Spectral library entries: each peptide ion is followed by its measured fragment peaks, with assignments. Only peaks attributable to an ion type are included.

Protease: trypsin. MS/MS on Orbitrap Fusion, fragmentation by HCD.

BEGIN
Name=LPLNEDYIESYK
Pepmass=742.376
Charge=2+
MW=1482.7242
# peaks
(686.337 100) (y11++ 13C)
(183.151 74) (a2)
(685.835 72) (y11++)
(211.146 62) (b2)
(1160.524 45) (y9)
(136.077 41) (imm(Y))
(129.103 39) (y1-H2O)
(1274.603 35) (y10 13C)
(147.114 33) (y1)
(397.212 27) (y3)
(526.258 25) (y4)
(130.087 25) (y1-NH3)
(1273.609 24) (y10)
(917.438 19) (y7)
(802.401 18) (y6)
(244.094 17) (NE internal)
(1046.487 17) (y8)
(325.191 15) (PLN internal)
(310.179 13) (y2)
(1156.572 12) (b10-H2O)
(639.336 12) (y5)
(677.322 11) (y11-NH3++)
(228.136 9) (LN internal)
(454.234 9) (PLNE internal)
(357.181 8) (LNE internal)
(508.239 8) (y4-H2O)
END
Estimated confidence: 0.99

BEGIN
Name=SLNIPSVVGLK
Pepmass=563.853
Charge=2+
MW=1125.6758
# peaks
(699.448 100) (y7)
(173.130 82) (a2)
(315.170 54) (b3)
(201.126 45) (b2)
(129.103 22) (y1-H2O)
(926.579 17) (y9)
(317.222 15) (y3)
(416.290 14) (y4)
(147.114 14) (y1)
(350.226 9) (y7++)
(130.087 8) (y1-NH3)
(812.531 7) (y8)
(383.232 7) (PSVV internal)
(284.164 6) (PSV internal)
(183.115 6) (b2-H2O)
(266.153 6) (PSV-H2O internal)
END
Estimated confidence: 0.99

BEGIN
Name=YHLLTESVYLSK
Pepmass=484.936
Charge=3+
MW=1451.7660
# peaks
(510.298 100) (y4)
(136.077 87) (imm(Y))
(129.103 85) (y1-H2O)
(234.147 82) (y2)
(147.114 79) (y1)
(414.218 78) (b3)
(301.132 77) (b2)
(130.087 51) (y1-NH3)
(696.400 38) (y6)
(347.235 35) (y3)
(110.072 30) (imm(H))
(826.422 25) (b7-H2O)
(216.138 21) (y2-H2O)
(527.306 20) (b4)
END
Estimated confidence: 0.99